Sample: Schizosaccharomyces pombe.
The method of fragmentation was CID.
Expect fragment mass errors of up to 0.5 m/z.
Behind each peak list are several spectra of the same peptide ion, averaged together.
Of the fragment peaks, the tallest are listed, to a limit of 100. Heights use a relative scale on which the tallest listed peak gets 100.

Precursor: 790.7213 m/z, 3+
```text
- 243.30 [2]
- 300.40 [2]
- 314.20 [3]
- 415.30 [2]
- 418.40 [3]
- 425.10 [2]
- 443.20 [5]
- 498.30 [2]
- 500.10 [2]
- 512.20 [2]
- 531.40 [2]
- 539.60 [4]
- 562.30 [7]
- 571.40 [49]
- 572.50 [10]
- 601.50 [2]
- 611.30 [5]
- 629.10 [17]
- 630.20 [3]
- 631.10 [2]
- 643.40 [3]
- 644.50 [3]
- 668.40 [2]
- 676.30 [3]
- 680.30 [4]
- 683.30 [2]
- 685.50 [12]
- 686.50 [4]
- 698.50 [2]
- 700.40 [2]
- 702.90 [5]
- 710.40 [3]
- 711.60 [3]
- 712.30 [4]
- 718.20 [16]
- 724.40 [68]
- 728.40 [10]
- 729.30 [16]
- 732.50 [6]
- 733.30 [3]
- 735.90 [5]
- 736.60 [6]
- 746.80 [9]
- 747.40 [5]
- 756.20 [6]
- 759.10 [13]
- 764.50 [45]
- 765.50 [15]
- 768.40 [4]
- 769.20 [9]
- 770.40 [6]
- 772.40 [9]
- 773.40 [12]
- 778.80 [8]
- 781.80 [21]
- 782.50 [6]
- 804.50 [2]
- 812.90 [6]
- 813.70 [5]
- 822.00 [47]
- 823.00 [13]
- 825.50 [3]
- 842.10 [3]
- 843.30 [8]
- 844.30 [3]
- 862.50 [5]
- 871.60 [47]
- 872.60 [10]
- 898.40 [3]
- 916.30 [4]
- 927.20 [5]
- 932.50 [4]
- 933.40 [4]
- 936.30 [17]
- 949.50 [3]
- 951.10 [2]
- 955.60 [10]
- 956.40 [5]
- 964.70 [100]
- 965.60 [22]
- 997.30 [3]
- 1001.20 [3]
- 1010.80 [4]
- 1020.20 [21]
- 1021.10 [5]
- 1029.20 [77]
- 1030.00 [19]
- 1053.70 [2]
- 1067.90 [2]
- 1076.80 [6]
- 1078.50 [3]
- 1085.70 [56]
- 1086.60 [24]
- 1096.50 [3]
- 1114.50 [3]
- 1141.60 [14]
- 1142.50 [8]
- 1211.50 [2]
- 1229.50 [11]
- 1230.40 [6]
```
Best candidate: SLLEGEVDGTLDPEM[+15.9949]THGTKPK
Confidence in the match: near certain, 99%
Calculated mass: 2369.1421 Da; Explained intensity: 58%; Bond coverage: 12 of 21; Organism: Schizosaccharomyces pombe
Fragment ions:
- y7, 768.40
- y10, 1141.60
- y10++, 571.40
- y12++, 685.50
- y14++, 764.50
- y15++, 822.00
- y16++, 871.60
- y17++, 936.30
- y18++, 964.70
- y19++, 1029.20
- y20++, 1085.70
- y20+++, 724.40
- b3, 314.20
- b4, 443.20
- b5, 500.10
- b8, 843.30
- b11, 1114.50
- b12, 1229.50
- b18++, 949.50
- y18-H2O++, 955.60
- b6 or y11++, 629.10
- b7 or b14++, 728.40
- b8 13C, 844.30
- y10 13C, 1142.50
- b12 13C, 1230.40